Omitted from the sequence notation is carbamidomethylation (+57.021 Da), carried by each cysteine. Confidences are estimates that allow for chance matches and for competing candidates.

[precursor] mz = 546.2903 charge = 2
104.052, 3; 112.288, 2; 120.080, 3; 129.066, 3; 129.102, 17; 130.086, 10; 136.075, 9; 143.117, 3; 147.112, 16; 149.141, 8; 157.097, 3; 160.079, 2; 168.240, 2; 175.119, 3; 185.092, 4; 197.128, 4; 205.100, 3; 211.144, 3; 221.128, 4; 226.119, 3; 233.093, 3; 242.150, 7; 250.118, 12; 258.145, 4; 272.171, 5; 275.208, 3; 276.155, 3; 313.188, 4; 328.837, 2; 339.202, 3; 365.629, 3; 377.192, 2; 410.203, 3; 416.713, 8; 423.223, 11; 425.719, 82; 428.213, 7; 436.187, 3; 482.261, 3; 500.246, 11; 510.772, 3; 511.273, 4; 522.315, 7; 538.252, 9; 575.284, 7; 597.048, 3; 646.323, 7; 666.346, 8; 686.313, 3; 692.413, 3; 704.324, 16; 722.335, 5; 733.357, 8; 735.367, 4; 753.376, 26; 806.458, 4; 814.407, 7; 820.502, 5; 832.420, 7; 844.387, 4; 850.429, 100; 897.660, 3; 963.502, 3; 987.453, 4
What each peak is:
mz,ion
147.112,y1
276.155,y2
423.223,y3
538.252,y4
666.346,y5
753.376,y6
377.192,y6++
850.429,y7
425.719,y7++
482.261,y8++
510.772,y9++
129.066,b2
242.150,b3
339.202,b4
129.102,y1-H2O
130.086,y1-NH3
258.145,y2-H2O
735.367,y6-H2O
832.420,y7-H2O
416.713,y7-H2O++
157.097,int PS-CO
185.092,int PS
211.144,int LP
313.188,int PSK
428.213,int PSKD
575.284,int PSKDF
704.324,int PSKDFE
120.080,immonium F
511.273,y9++ isotope
ID: AGLPSKDFEK
Conf.: 99%
Mods: none | Elemental formula: C49H78N12O16 | Calculated monoisotopic mass: 1090.5659 Da | Precursor error: +0.2 ppm | Intensity explained: 70% | Bond coverage: 9 of 9 | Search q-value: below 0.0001 | Order not shown by the fragments: none

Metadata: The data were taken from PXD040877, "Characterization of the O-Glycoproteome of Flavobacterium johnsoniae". Sampled organism(s): Flavobacterium johnsoniae UW101. Sample conditions: strain: UW101; extract: SDS-PAGE gel bands, trypsin digest. Protein digestion was performed with trypsin. Acquisition instrument: Orbitrap Fusion Lumos.